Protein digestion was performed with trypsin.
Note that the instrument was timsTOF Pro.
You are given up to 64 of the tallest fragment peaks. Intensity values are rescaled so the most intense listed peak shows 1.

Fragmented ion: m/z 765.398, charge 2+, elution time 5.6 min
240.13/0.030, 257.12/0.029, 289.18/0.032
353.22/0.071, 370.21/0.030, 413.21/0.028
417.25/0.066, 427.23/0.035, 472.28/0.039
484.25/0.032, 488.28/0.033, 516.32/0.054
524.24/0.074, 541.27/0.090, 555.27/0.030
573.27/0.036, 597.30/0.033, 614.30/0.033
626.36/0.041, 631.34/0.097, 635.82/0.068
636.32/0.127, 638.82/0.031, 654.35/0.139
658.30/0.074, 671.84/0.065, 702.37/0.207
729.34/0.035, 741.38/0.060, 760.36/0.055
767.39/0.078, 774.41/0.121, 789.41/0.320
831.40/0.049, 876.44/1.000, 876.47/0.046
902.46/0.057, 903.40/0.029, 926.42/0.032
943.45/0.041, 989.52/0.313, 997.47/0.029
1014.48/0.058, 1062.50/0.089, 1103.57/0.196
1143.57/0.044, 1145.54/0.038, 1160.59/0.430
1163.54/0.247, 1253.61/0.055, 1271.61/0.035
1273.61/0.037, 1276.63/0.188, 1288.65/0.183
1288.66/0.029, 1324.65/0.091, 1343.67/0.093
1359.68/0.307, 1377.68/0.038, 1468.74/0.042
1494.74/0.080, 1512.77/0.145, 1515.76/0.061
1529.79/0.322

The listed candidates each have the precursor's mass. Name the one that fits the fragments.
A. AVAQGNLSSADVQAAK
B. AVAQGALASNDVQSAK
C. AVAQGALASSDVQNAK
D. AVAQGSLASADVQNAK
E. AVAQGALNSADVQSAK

A, peptide AVAQGNLSSADVQAAK.

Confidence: 99%
Fragment matches: 257.12 is internal AQG; 289.18 is y3; 370.21 is b4; 417.25 is y4; 427.23 is b5; 516.32 is y5; 524.24 is b6-NH3; 541.27 is b6; 626.36 is a7; 631.34 is y6; 635.82 is y13-H2O++; 636.32 is y13-NH3++; 654.35 is b7; 671.84 is y14-NH3++; 702.37 is y7; 741.38 is b8; 789.41 is y8; 876.44 is y9; 989.52 is y10; 997.47 is b11-NH3; 1014.48 is b11; 1103.57 is y11; 1143.57 is y12-NH3; 1160.59 is y12; 1271.61 is y13-NH3; 1288.65 is y13; 1359.68 is y14; 1529.79 is precursor